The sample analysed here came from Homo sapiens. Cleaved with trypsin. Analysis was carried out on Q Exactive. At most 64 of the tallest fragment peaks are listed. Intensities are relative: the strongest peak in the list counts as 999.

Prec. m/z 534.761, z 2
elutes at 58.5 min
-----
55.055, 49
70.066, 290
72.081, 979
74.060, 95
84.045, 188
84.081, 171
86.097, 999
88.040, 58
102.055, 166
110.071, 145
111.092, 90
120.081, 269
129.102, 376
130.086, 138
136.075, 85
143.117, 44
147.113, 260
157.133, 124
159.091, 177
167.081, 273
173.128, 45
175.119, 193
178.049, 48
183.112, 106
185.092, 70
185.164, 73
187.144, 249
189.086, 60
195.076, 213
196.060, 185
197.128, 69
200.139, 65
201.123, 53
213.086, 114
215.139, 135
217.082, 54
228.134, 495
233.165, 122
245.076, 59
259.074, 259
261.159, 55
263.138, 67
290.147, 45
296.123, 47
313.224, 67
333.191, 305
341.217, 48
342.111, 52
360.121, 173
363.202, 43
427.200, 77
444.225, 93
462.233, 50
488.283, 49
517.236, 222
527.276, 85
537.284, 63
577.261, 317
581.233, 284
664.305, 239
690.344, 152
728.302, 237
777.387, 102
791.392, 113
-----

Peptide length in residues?
The peptide is 10 residues long.

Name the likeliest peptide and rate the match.
AGVLFGM[Oxidation]SDR (confidence 98%)

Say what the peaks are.
mz,ion
175.119,y1
290.147,y2
581.233,y5
728.302,y6
228.134,b3
341.217,b4
488.283,b5
517.236,y5-CH4SO
664.305,y6-CH4SO
777.387,y7-CH4SO
200.139,a3
313.224,a4
72.081,immonium V
86.097,immonium L/I
88.040,immonium D
120.081,immonium F

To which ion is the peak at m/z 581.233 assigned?
The signal at m/z 581.233 corresponds to y5, namely the last 5 residues (GMSDR), charge 1+.

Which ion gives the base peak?
That's immonium L/I at m/z 86.097, in other words the immonium ion of leucine or isoleucine.

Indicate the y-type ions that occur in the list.
y1, y2, y5 and y6.

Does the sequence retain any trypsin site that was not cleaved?
The peptide contains none.